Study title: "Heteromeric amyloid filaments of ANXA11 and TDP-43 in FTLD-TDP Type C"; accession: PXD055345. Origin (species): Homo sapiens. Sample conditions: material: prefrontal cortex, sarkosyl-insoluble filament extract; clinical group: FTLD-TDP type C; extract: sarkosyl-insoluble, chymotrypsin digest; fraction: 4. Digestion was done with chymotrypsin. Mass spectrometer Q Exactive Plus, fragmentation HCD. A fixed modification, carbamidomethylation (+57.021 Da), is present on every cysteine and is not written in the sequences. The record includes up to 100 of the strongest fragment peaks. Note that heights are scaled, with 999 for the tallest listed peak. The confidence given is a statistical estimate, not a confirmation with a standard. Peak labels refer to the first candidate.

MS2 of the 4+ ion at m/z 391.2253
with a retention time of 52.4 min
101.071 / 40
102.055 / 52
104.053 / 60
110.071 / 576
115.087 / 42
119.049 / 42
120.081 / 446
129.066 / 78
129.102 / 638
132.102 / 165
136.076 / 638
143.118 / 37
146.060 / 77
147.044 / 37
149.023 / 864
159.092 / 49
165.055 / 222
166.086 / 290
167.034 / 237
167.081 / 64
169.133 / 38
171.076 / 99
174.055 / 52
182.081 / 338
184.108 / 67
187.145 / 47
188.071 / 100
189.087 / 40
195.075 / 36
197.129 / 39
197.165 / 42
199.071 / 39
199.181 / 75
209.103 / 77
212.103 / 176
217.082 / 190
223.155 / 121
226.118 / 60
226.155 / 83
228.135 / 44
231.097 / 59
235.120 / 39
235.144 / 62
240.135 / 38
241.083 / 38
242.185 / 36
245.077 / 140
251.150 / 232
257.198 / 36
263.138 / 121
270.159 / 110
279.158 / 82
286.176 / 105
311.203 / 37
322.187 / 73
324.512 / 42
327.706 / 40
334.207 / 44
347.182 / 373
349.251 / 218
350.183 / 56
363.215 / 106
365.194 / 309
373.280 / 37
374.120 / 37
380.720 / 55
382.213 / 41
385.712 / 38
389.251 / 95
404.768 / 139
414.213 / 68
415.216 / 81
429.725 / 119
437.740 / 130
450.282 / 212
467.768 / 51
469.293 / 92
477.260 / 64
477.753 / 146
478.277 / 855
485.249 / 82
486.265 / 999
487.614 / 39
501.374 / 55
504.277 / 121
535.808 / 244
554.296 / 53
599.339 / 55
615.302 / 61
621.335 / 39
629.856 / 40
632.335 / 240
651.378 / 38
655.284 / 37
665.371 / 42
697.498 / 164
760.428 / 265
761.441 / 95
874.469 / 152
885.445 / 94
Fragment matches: y8++ 486.265, b4 478.277, H immonium 110.071, b3-H2O 347.182, b3 365.194, y6 760.428, y5 632.335, b2 251.150, a4 450.282, y1 132.102, y7 874.469, y8-NH3++ 477.753, y7++ 437.740, y4 504.277, a2 223.155, y3 389.251, y8-H2O++ 477.260, y5-NH3 615.302, y6++ 380.720, b11++ 665.371, y8+++ 324.512, Q immonium 101.071
Plausible peptides:
#1 HINLIPNKQDRTL	0.99
Modified residues: none; Elemental formula: C68H116N22O20; Mass error: -1.0 ppm; Share of listed intensity explained: 38%; Backbone bonds with an ion: 11 of 12; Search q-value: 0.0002; Protein: Heat shock protein HSP 90-alpha (HSP90AA1, P07900); Residues: 77-89; Organism: Homo sapiens; Neutral mass: 1560.872 Da; Order not shown by the fragments: H1-I2